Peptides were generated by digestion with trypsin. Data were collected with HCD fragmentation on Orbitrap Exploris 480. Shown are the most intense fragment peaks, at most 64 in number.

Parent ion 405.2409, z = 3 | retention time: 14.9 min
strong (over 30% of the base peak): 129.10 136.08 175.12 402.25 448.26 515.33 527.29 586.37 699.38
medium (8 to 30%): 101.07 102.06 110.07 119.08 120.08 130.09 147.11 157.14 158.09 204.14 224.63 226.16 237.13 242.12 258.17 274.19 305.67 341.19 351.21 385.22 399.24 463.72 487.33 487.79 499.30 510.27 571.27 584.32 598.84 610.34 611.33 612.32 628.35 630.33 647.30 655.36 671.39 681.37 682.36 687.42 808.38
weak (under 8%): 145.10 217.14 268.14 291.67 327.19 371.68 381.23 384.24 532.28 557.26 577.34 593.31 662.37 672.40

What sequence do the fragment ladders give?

Since the precursor at m/z 405.2409 has charge 3+, its neutral mass is 1212.701 Da.

y ladder, read from the C-terminal end, beginning with water plus a proton (19.018):
y1 175.12: +156.10 = R
y2 274.19: +99.07 = V
y3 402.25: +128.06 = Q
y4 515.33: +113.08 = L/I
y5 586.37: +71.04 = A
y6 687.42: +101.05 = T
How far from the last y ion to MH+? 526.29 = a gap that this step does not resolve

b series, reading in from the N-terminus, initial value a proton (1.007):
b 527.29: +526.28 = a gap that this step does not resolve
b 628.35: +101.06 = T
b 699.38: +71.03 = A

From these steps alone: <526.28>TALQVR. Leu and Ile weigh the same, so both are written L.

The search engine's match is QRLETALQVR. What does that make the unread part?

526.28: QRLE, 526.286 by calculation
The peptide's calculated mass is 1212.694 Da.

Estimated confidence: 99%
Peaks accounted for: 175.12 is y1 | 274.19 is y2 | 402.25 is y3 | 515.33 is y4 | 258.17 is y4^2 | 586.37 is y5 | 687.42 is y6 | 527.29 is b4 | 628.35 is b5 | 699.38 is b6 | 158.09 is y1-NH3 | 384.24 is y3-H2O | 385.22 is y3-NH3 | 268.14 is b2-NH3 | 381.23 is b3-NH3 | 510.27 is b4-NH3 | 305.67 is b5-H2O^2 | 681.37 is b6-H2O | 682.36 is b6-NH3 | 341.19 is b6-H2O^2 | 101.07 is a1 | 499.30 is a4 | 671.39 is a6 | 399.24 is p-H2O^3 | 102.06 is E immonium